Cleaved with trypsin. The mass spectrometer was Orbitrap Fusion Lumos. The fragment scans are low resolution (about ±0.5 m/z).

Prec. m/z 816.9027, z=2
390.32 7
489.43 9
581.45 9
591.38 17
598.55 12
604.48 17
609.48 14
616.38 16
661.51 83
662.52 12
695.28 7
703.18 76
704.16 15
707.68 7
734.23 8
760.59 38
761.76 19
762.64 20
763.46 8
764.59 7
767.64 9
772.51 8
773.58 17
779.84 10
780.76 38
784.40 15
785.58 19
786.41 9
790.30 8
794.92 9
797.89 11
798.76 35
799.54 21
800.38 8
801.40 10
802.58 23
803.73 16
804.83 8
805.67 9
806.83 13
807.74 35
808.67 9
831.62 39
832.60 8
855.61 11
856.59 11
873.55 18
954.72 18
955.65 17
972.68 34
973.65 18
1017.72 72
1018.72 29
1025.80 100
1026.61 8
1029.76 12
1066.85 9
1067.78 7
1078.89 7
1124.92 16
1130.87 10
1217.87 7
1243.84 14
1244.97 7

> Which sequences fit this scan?
SNVDSIWAVGDVTNR - 99%

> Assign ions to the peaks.
390.32 y3 +TNR, 489.43 y4 +V, 604.48 y5 +D, 661.51 y6 +G, 760.59 y7 +V, 831.62 y8 +A, 1017.72 y9 +W, 1130.87 y10 +I, 1217.87 y11 +S, 609.48 y11^2, 773.58 y14^2 +NVD, 616.38 b6, 802.58 b7 +W, 873.55 b8 +A, 972.68 b9 +V, 1029.76 b10 +G, 1243.84 b12 +DV, 707.68 y13-18^2, 785.58 b7-17, 855.61 b8-18, 856.59 b8-17, 954.72 b9-18, 807.74 precursor-18^2, 662.52 y6 M+1, 761.76 y7 M+1, 786.41 b7-17 M+1, 832.60 y8 M+1, 973.65 b9 M+1, 1018.72 y9 M+1, 1244.97 b12 M+1

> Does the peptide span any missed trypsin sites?
The peptide contains none.

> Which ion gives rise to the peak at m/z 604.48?
Assignment for m/z 604.48: y5, i.e. the last 5 residues (DVTNR), charge 1+.

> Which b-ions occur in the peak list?
b6, b7, b8, b9, b10 and b12.